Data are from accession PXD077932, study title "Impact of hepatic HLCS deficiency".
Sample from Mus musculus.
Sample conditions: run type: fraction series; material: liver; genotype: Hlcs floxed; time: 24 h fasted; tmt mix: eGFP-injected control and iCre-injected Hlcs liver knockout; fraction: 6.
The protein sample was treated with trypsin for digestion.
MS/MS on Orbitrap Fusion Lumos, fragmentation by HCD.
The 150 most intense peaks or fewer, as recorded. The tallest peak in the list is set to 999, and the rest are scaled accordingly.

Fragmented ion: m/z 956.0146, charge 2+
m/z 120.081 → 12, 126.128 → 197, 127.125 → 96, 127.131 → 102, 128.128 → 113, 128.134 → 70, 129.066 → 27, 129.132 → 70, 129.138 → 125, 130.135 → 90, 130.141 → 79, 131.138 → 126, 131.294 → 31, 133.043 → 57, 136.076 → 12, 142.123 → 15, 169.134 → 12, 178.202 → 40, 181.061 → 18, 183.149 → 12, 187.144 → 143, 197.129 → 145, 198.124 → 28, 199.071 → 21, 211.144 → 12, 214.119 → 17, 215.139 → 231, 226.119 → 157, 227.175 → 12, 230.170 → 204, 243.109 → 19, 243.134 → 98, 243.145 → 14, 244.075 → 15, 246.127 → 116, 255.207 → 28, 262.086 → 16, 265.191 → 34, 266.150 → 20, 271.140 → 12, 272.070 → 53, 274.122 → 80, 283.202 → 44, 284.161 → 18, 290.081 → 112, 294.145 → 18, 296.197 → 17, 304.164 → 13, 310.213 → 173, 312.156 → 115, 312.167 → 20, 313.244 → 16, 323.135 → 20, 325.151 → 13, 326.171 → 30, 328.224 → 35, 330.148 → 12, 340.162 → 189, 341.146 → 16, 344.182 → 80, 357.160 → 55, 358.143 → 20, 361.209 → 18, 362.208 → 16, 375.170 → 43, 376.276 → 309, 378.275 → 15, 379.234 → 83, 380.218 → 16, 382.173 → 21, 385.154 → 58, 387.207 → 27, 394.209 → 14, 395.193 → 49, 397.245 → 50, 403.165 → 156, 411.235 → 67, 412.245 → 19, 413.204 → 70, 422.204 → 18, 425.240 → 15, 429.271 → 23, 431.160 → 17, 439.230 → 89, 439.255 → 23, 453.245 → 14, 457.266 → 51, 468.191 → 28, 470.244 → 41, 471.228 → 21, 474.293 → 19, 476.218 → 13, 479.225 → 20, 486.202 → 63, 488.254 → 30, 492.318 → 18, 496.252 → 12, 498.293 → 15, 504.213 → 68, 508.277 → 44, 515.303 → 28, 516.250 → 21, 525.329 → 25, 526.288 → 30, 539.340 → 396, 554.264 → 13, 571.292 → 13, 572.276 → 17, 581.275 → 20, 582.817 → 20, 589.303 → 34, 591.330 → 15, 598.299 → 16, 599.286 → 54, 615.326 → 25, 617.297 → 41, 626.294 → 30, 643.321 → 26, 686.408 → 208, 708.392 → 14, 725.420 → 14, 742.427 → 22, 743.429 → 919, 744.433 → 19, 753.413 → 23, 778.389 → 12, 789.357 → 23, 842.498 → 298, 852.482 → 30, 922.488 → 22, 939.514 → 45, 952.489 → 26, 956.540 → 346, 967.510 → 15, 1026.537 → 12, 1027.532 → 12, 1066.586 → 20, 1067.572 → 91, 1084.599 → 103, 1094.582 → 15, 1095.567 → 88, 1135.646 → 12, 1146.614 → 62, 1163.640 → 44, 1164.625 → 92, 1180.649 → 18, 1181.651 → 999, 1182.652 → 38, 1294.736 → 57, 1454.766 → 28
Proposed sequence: ITLEC[Carbamidomethyl]LPQNVGFYK[TMT6plex]
Assignment confidence: 99%
Formula: C85[13C]4H140N19[15N]O24S
Theoretical neutral mass: 1910.0175 Da
Precursor mass error: -1.5 ppm
Explained intensity: 74%
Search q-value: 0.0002
Protein's organism: Mus musculus
Neutral mass: 1910.015 Da
Peaks accounted for:
* 1181.651 = y8
* 743.429 = y4
* 539.340 = y2
* 376.276 = y1
* 842.498 = y5
* 215.139 = b2
* 686.408 = y3
* 230.170 = intact tag
* 126.128 = reporter ion
* 340.162 = int PQN
* 310.213 = b3-H2O
* 226.119 = int PQ
* 403.165 = int LEC[Carbamidomethyl]
* 197.129 = b2-H2O
* 187.144 = a2
* 131.138 = reporter ion
* 129.138 = reporter ion
* 246.127 = int C[Carbamidomethyl]L-CO
* 128.128 = reporter ion
* 290.081 = int EC[Carbamidomethyl]
* 1084.599 = y7
* 127.131 = reporter ion
* 243.134 = int LE
* 127.125 = reporter ion
* 1164.625 = y8-NH3
* 1067.572 = y7-NH3
* 130.135 = reporter ion
* 439.230 = int PQNV
* 344.182 = int TLE
* 274.122 = int C[Carbamidomethyl]L
* 130.141 = reporter ion
* 129.132 = reporter ion
* 128.134 = reporter ion
* 504.213 = int TLEC[Carbamidomethyl]
* 385.154 = int LEC[Carbamidomethyl]-H2O
* 133.043 = imm(C(cam))
* 1294.736 = y9
* 599.286 = b5-H2O
* 272.070 = int EC[Carbamidomethyl]-H2O
* 457.266 = b4
* 939.514 = y6-NH3
* 617.297 = b5
* 1182.652 = y8 13C
* 328.224 = b3
* 589.303 = a5
* 326.171 = int TLE-H2O
* 1454.766 = y10
* 198.124 = int PQ-CO
* 643.321 = int PQNVGF
* 429.271 = a4
* 439.255 = b4-H2O
* 516.250 = int LEC[Carbamidomethyl]L
* 582.817 = y8-NH3++
* 243.109 = int QN
* 744.433 = y4 13C
* 214.119 = int NV
* 262.086 = int EC[Carbamidomethyl]-CO
* 591.330 = y8++
* 453.245 = int LPQN
* 725.420 = y4-H2O
* 304.164 = int VGF
* 120.081 = imm(F)
* 271.140 = int NVG
* 183.149 = int LP-CO
* 211.144 = int LP
* 496.252 = int PQNVG
* 136.076 = imm(Y)